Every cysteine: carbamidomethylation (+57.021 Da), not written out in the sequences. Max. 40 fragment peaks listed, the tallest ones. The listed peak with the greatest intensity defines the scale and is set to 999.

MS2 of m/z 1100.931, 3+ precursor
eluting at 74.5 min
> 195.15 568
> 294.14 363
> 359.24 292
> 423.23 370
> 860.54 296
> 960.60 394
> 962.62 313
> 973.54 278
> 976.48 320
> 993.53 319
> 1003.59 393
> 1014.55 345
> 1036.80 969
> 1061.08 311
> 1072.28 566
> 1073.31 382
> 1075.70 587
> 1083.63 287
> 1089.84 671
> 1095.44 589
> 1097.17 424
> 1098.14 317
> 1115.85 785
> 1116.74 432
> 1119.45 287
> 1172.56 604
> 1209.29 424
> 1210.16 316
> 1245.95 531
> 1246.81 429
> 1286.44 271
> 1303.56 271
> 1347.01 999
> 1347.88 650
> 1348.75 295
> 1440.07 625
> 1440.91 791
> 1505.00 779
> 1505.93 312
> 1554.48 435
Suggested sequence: GHVEWSDFLSHESLLLLLQLRPQNSLLR [90%]
Mods: none
Molecular formula: C150H238N42O42
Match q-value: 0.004
Protein: PHD finger protein 24 (Phf24, Q80TL4)
Location: 261-288
Protein's organism: Mus musculus
Peak identities: {"1347.01": "y23(2+)", "1115.85": "y19(2+)", "1440.07": "y24(2+)", "1172.56": "y20(2+)", "195.15": "b2", "1072.28": "y18(2+)", "1245.95": "y21(2+)", "960.60": "y24(3+)", "1003.59": "y17(2+) or y25(3+)", "423.23": "b4", "294.14": "b3", "860.54": "b15-H2O(2+)", "973.54": "b17-H2O(2+)", "1286.44": "b22(2+)", "1303.56": "y22(2+)"}

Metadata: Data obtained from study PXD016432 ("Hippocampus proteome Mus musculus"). Sample: Mus musculus. The proteins were cleaved with trypsin. Data were collected with HCD fragmentation on Orbitrap Fusion ETD. The fragment scans are low resolution (about ±0.5 m/z).